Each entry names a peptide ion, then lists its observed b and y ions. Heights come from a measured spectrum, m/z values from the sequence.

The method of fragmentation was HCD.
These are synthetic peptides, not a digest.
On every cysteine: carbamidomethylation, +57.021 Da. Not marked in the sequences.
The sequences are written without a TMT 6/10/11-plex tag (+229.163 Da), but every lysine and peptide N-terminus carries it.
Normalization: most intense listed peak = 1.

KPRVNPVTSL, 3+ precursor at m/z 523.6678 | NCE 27
Masse 132.1019 Int. 0.33 y1
Masse 219.1339 Int. 1.00 y2
Masse 294.2177 Int. 0.08 b1++
Masse 320.1816 Int. 0.27 y3
Masse 491.7876 Int. 0.01 y9++
Masse 516.3028 Int. 0.04 y5
Masse 575.8767 Int. 0.03 b6++
Masse 625.4109 Int. 0.91 b7++
Masse 675.9348 Int. 0.95 b8++
Masse 719.4507 Int. 0.47 b9++

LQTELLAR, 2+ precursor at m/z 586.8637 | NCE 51
Masse 175.1190 Int. 1.00 y1
Masse 246.1561 Int. 0.16 y2
Masse 343.2543 Int. 0.56 b1
Masse 359.2401 Int. 0.10 y3
Masse 471.3128 Int. 0.56 b2
Masse 472.3242 Int. 0.27 y4
Masse 572.3605 Int. 0.42 b3
Masse 601.3668 Int. 0.05 y5
Masse 701.4031 Int. 0.75 b4
Masse 702.4145 Int. 0.21 y6
Masse 814.4872 Int. 0.08 b5
Masse 830.4730 Int. 0.03 y7

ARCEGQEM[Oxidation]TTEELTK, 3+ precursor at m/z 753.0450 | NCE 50
Masse 229.1579 Int. 0.19 b2++
Masse 301.2073 Int. 0.38 b1
Masse 309.1732 Int. 0.06 b3++
Masse 373.6945 Int. 0.21 b4++
Masse 376.2757 Int. 1.00 y1
Masse 402.2052 Int. 0.19 b5++
Masse 457.3084 Int. 0.24 b2
Masse 466.2345 Int. 0.47 b6++
Masse 477.3234 Int. 0.95 y2
Masse 530.7558 Int. 0.46 b7++
Masse 590.4075 Int. 0.35 y3
Masse 604.2735 Int. 0.03 b8++
Masse 617.3391 Int. 0.04 b3
Masse 719.4501 Int. 0.17 y4
Masse 746.3817 Int. 0.20 b4
Masse 803.4031 Int. 0.42 b5
Masse 848.4927 Int. 0.12 y5
Masse 931.4617 Int. 0.23 b6
Masse 949.5403 Int. 0.11 y6
Masse 1060.5043 Int. 0.21 b7

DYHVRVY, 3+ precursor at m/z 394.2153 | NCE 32
Masse 182.0812 Int. 0.07 y1
Masse 281.1496 Int. 0.03 y2
Masse 323.1633 Int. 0.10 b3++
Masse 337.1927 Int. 0.35 y5++
Masse 345.1971 Int. 1.00 b1
Masse 372.6975 Int. 0.01 b4++
Masse 418.7243 Int. 0.06 y6++
Masse 437.2507 Int. 0.20 y3
Masse 450.7481 Int. 0.07 b5++
Masse 508.2605 Int. 0.53 b2
Masse 536.3191 Int. 0.74 y4
Masse 645.3194 Int. 0.10 b3
Masse 673.3780 Int. 0.16 y5
Masse 744.3878 Int. 0.02 b4
Masse 836.4413 Int. 0.02 y6